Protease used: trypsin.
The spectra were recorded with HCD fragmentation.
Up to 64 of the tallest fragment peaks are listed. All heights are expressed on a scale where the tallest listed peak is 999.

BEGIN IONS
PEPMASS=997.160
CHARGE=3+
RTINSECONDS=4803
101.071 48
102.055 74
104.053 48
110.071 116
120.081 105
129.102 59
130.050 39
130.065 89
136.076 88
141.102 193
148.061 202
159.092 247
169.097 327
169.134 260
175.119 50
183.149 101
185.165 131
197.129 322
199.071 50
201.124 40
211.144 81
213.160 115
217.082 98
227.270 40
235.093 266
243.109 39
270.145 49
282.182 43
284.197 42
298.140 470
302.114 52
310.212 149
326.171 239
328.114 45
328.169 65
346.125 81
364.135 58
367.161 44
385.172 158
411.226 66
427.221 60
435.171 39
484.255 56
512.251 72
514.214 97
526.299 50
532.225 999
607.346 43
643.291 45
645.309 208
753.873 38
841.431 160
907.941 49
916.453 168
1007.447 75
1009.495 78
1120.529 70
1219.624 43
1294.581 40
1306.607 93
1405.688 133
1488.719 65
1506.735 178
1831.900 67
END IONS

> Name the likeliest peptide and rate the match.
VLANQWLEQHGETPIDWMPVLPAESE (confidence 0.90)

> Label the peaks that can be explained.
101.071 [immonium Q] | 102.055 [immonium E] | 104.053 [immonium M] | 110.071 [immonium H] | 130.050 [y1-H2O] | 141.102 [internal PA-CO] | 148.061 [y1] | 159.092 [immonium W] | 169.097 [internal PA] | 169.134 [internal PV-CO] | 183.149 [internal PI-CO] | 185.165 [a2] | 197.129 [internal PV] | 211.144 [internal PI] | 213.160 [b2] | 217.082 [y2-H2O] | 235.093 [y2] | 243.109 [internal NQ] | 282.182 [internal LPA] | 284.197 [b3] | 298.140 [internal PAE] | 302.114 [internal DW] | 310.212 [internal PVL] | 326.171 [internal PID] | 328.169 [internal MPV] | 346.125 [y3-H2O] | 364.135 [y3] | 385.172 [internal GETP] | 411.226 [internal LPAE] | 427.221 [internal TPID] | 435.171 [y4] | 512.251 [internal PIDW] | 514.214 [y5-H2O] | 526.299 [b5] | 532.225 [y5] | 607.346 [internal PVLPAE] | 643.291 [internal PIDWM] | 645.309 [y6] | 753.873 [b13^2+] | 841.431 [y8] | 907.941 [b16-NH3^2+] | 916.453 [b16^2+] | 1009.495 [b17^2+] | 1219.624 [b10] | 1405.688 [b12] | 1488.719 [b13-H2O] | 1506.735 [b13] | 1831.900 [b16]

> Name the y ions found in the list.
y1, y2, y3, y4, y5, y6 and y8.

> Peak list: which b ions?
b2, b3, b5, b10, b12, b13, b16 and b17.

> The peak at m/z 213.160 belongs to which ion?
m/z 213.160 is b2: the first 2 residues (VL), charge 1+.